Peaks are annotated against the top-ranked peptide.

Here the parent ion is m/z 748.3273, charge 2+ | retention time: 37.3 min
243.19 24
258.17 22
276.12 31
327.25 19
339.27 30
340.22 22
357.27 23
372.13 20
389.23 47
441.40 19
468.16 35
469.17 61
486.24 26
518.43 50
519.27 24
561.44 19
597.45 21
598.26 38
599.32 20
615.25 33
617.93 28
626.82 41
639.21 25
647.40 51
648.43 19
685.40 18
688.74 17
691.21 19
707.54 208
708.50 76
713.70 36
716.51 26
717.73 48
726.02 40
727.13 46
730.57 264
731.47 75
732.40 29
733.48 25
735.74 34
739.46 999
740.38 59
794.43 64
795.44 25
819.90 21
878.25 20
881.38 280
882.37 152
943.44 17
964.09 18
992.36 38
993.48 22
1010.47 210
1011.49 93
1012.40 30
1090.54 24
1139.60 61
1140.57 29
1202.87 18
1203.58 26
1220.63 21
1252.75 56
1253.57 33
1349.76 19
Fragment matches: y2-H2O 258.17; y2 276.12; b3-H2O 339.27; b3 357.27; y3 389.23; b4-H2O 468.16; b4-NH3 469.17; b4 486.24; y4 518.43; b5-H2O 597.45; b5-NH3 598.26; b5 615.25; y10^2 626.82; y5 647.40; y5 isotope 648.43; precursor-H2O^2 739.46; y6 794.43; y6 isotope 795.44; y7 881.38; y7 isotope 882.37; y8-H2O 992.36; y8 1010.47; y8 isotope 1011.49; b9-NH3 1090.54; y9 1139.60; y9 isotope 1140.57; b10-NH3 1203.58; b10 1220.63; y10 1252.75; y10 isotope 1253.57
Putative peptide: QDLEESM(+15.99)EEIEK
Estimated confidence: near certain
Mods: oxidation on M7
Elemental formula: C60H98N14O28S
Precursor mass error: +0.3 ppm
Matched intensity: 65%
From protein: Chromosome partition protein Smc (smc, A0AB74R098)
Taxon: Clostridioides difficile
Stretches of unproven order: Q1-D2, E11-K12

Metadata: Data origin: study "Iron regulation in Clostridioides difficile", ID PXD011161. organism=Clostridioides difficile 050-P50-2011. Digestion protease: trypsin. Instrument used: LTQ Orbitrap Elite. Fragmentation used: CID. Fragments were measured at unit resolution, so match them within 0.5 m/z.